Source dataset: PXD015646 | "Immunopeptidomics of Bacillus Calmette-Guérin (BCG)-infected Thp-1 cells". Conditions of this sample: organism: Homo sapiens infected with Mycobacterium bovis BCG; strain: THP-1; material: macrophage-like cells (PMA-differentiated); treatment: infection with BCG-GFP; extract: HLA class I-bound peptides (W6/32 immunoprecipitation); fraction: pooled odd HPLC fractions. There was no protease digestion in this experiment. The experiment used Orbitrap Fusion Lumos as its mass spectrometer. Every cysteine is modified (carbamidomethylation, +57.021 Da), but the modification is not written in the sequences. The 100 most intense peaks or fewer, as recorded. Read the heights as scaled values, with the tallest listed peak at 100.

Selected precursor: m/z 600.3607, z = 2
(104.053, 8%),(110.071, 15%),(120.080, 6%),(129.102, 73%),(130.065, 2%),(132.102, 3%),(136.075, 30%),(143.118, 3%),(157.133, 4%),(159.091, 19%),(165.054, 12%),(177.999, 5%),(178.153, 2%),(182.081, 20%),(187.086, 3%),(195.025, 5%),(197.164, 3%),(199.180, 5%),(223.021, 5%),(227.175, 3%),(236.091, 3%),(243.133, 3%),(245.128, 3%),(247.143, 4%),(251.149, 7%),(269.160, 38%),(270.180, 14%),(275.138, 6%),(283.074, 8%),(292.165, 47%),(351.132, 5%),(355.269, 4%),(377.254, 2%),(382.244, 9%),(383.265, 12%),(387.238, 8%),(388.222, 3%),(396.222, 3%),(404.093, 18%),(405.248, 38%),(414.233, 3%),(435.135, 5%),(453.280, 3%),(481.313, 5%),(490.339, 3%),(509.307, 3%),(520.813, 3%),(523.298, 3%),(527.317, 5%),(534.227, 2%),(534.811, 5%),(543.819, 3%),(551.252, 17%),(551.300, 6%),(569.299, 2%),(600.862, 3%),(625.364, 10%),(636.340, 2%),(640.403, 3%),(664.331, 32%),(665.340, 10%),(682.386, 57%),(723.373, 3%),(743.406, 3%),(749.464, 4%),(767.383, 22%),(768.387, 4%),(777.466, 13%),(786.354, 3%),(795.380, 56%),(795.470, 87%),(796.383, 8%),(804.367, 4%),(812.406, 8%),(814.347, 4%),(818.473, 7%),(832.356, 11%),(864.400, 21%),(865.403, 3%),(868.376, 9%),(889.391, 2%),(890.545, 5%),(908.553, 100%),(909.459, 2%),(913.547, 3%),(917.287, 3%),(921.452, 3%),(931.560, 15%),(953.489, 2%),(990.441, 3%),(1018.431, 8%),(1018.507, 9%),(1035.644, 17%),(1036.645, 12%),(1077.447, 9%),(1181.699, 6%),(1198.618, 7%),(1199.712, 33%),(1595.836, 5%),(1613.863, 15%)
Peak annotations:
132.102  y1+ +L
269.160  y2+ +H
382.244  y3+ +L
481.313  y4+ +V
625.364  y6+ +GS
682.386  y7+ +G
795.470  y8+ +L
908.553  y9+ +I
292.165  b2+ +YK
405.248  b3+ +I
818.473  b8+
931.560  b9+ +L
534.811  b10++ +H
251.149  y2-H2O+
777.466  y8-H2O+
890.545  y9-H2O+
275.138  b2-NH3+
387.238  b3-H2O+
388.222  b3-NH3+
913.547  b9-H2O+
377.254  a3+
1199.712  precursor+
199.180  int. IL-CO
227.175  int. IL
355.269  int. KIL
110.071  imm H
136.075  imm Y
Proposed peptide: YKILGGSVLHL
ID confidence: 99%
Modifications: none
Formula: C57H94N14O14
Monoisotopic mass: 1198.7074 Da
Explained intensity: 47%
Backbone bonds with an ion: 8 of 10
Neutral mass: 1198.707 Da